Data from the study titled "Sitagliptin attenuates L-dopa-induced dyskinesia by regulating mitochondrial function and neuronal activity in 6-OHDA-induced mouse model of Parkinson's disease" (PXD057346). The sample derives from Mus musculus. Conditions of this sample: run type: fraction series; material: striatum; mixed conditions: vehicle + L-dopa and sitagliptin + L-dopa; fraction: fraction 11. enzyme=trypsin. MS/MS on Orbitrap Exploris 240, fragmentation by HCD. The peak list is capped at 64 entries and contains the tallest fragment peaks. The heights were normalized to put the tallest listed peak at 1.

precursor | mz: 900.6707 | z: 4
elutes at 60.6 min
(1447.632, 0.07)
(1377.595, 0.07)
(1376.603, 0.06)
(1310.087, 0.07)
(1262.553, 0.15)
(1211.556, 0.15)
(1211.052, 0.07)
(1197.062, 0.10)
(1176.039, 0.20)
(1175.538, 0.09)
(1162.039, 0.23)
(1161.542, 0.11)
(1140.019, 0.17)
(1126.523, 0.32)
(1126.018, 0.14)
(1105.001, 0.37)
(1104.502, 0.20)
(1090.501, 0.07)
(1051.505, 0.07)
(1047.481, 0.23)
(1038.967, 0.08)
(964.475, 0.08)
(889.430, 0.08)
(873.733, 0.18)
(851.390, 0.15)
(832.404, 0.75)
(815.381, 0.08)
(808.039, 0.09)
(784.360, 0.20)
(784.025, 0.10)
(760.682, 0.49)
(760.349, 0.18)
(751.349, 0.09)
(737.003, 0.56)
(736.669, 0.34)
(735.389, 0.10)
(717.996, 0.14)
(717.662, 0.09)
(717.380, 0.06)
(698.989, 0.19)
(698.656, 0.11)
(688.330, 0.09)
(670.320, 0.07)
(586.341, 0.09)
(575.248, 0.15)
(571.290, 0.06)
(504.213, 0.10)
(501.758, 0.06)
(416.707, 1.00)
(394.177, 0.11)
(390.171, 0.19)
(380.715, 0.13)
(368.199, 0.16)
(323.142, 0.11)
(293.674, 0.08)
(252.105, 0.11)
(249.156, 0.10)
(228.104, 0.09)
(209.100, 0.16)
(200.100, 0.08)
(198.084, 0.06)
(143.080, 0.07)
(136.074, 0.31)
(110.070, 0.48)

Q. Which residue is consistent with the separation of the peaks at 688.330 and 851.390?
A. The distance between the peaks is 163.060, which fits the residue mass of tyrosine (Y), 163.063.

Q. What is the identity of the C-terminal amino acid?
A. Y, tyrosine.

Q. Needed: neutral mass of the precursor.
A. Neutral mass = 4 × (m/z − 1.00728) = 3598.654 Da.

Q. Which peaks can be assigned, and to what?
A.
m/z 110.070: imm H
m/z 136.074: imm Y
m/z 143.080: internal AA
m/z 200.100: internal AQ
m/z 209.100: internal HA
m/z 252.105: internal NH
m/z 293.674: b3++
m/z 323.142: internal ANH
m/z 390.171: y3
m/z 394.177: internal ANHA
m/z 416.707: b5++
m/z 501.758: b7++
m/z 504.213: y4
m/z 575.248: y5
m/z 586.341: b3
m/z 688.330: y6
m/z 698.656: b18+++
m/z 698.989: b18+++ 13C
m/z 717.380: b4
m/z 717.662: b19+++
m/z 717.996: b19+++ 13C
m/z 736.669: b20+++
m/z 737.003: b20+++ 13C
m/z 760.349: b21+++
m/z 784.025: b22+++
m/z 784.360: b22+++ 13C
m/z 815.381: b5-NH3
m/z 832.404: b5
m/z 851.390: y7
m/z 889.430: b6
m/z 964.475: y8
m/z 1038.967: b18-NH3++
m/z 1047.481: b18++
m/z 1051.505: y9
m/z 1104.502: b20++
m/z 1105.001: b20++ 13C
m/z 1140.019: b21++
m/z 1161.542: y10-H2O
m/z 1175.538: b22++
m/z 1176.039: b22++ 13C
m/z 1211.052: b23++
m/z 1211.556: b23++ 13C
m/z 1310.087: b25-NH3++

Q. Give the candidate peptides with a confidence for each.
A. [TMT6plex]-RAEMN[Deamidated]GLAAQGRYEGSGDGGAAAQSLYIANHAY
Confidence in the match: near certain
Could also be: none